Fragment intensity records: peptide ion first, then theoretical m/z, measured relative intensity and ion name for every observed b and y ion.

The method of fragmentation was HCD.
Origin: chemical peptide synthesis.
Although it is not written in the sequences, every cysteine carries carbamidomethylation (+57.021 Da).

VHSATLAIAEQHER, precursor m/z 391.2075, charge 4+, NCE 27
175.119  12 y1
237.135  21 b2
285.143  5 y4 2+
294.819  1 y7 3+
304.162  11 y2
324.167  6 b3
349.664  11 y5 2+
385.183  100 y6 2+
395.204  7 b4
441.220  19 y3
441.725  47 y7 2+
477.244  37 y8 2+
496.251  34 b5
533.786  2 y9 2+
569.279  29 y4
609.336  21 b6
680.373  9 b7
698.322  30 y5
769.359  68 y6
882.443  2 y7

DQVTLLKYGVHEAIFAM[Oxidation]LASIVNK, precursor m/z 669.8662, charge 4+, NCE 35
147.113  50 y1
244.093  82 b2
261.156  72 y2
343.161  18 b3
360.224  42 y3
444.209  26 b4
473.308  16 y4
557.293  19 b5
560.340  100 y5
627.846  6 b11 2+
631.377  93 y6
669.696  25 y18 3+
670.377  84 b6
692.367  25 b12 2+
727.886  94 b13 2+
735.385  6 b20 3+
744.461  51 y7
784.428  80 b14 2+
857.962  73 b15 2+
858.461  51 y16 2+
891.497  12 y8
893.480  67 b16 2+
966.998  32 b17 2+
1117.625  10 b10

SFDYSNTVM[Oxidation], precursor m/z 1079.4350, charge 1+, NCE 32
166.053  59 y1
235.108  20 b2
265.122  55 y2
350.135  100 b3
366.169  12 y3
480.212  9 y4
513.198  9 b4
600.230  11 b5
714.273  7 b6
815.321  12 b7

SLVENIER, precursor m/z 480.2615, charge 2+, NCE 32
175.119  11 y1
201.123  44 b2
300.192  3 b3
304.162  5 y2
380.203  1 y6 2+
417.246  5 y3
531.289  35 y4
660.331  74 y5
759.400  100 y6
872.484  1 y7

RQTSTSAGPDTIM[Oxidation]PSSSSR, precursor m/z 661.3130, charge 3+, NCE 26
285.167  1 b2
310.654  16 y6 2+
349.183  2 y3
384.171  14 y7 2+
386.215  1 b3
395.196  1 b8 2+
436.215  3 y4
440.713  2 y8 2+
473.247  1 b4
491.237  1 y9 2+
501.236  2 b10 2+
523.247  5 y5
551.760  33 b11 2+
574.294  4 b5
597.277  14 y11 2+
608.302  5 b12 2+
620.300  100 y6
625.788  7 y12 2+
661.326  17 b6
681.820  10 b13 2+
732.363  21 b7
767.335  58 y7
789.385  27 b8
880.419  9 y8
981.467  4 y9
1001.465  9 b10
1096.494  2 y10
1102.512  12 b11
1193.547  2 y11
1215.596  8 b12
1250.568  1 y12
1362.632  7 b13

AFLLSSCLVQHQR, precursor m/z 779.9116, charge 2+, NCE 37
175.119  30 y1
219.113  84 b2
332.197  44 b3
440.236  17 y3
557.775  9 y9 2+
568.295  23 y4
667.363  21 y5
780.448  18 y6
940.478  19 y7
1027.510  43 y8
1114.542  100 y9
1227.626  34 y10
1340.710  12 y11

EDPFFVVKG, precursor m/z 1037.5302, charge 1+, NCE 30
204.134  23 y2
245.077  8 b2
303.203  17 y3
342.130  16 b3
402.271  21 y4
489.198  35 b4
549.340  17 y5
636.266  87 b5
735.335  100 b6
793.461  56 y7
834.403  19 b7